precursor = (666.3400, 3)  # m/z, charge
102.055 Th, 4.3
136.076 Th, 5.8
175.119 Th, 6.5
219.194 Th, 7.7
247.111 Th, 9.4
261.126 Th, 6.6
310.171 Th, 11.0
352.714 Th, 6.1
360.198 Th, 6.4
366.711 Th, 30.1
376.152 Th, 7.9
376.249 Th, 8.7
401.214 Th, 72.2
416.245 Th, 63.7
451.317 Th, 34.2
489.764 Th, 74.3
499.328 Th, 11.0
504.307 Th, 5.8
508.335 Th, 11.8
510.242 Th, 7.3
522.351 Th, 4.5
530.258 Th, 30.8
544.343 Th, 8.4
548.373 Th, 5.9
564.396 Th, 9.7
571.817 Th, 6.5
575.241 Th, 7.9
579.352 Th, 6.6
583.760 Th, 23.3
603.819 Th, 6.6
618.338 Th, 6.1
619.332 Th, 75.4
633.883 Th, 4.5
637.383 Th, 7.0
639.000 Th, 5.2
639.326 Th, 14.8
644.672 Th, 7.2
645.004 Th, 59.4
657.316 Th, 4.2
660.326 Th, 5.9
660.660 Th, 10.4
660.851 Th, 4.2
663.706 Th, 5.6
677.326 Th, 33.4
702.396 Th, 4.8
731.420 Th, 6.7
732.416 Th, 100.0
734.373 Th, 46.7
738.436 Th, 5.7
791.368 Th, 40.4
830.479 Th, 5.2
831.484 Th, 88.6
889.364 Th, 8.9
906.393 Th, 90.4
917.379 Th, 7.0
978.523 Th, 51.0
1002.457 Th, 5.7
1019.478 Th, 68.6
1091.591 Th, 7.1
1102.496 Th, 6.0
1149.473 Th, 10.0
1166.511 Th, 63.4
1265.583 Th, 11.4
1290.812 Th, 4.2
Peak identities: 175.119: y1 +R, 401.214: y3 +PE, 530.258: y4 +E, 677.326: y5 +F, 791.368: y6 +N, 906.393: y7 +D, 1019.478: y8 +L, 510.242: y8^2, 1166.511: y9 +M[+15.9949], 583.760: y9^2, 1265.583: y10 +V, 376.249: b1 +[+304.2054]-A, 504.307: b3 +GA, 619.332: b4 +D, 732.416: b5 +I, 831.484: b6 +V, 978.523: b7 +M[+15.9949], 889.364: y7-NH3, 1002.457: y8-NH3, 575.241: y9-NH3^2, 645.004: parent-CH4SO^3, 660.326: parent-H2O^3, 660.660: parent-NH3^3, 247.111: int VM[+15.9949], 261.126: int M[+15.9949]L, 376.152: int M[+15.9949]LD, 102.055: E immonium
Best candidate: [+304.2054]-AGADIVM[+15.9949]LDNFEPER
Match confidence: very high
Elemental formula: C79[13C]7H137N22[15N]O29S
Theoretical neutral mass: 1995.9878 Da
Precursor mass error: +5.2 ppm
Matched intensity: 66%
Backbone bonds with an ion: 12 of 14
Protein: Nicotinate-nucleotide pyrophosphorylase [carboxylating] (PTTT1_LOCUS48995, A0A8J9X801)
Protein positions: 221-235
Organism: Phaeodactylum tricornutum
Order taken from the database: G2-A3, P13-E14

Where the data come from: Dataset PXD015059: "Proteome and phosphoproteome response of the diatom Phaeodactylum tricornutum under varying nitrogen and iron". The specimen is from Phaeodactylum tricornutum. Trypsin digestion, iTRAQ 8-plex labelling, fractionation, IMAC phosphopeptide enrichment for phospho runs, LC-MS/MS on LTQ Orbitrap Velos or Velos Pro. Conditions of this sample: material: cells. Enzyme used for proteolysis: trypsin. Instrument used: LTQ Orbitrap Velos.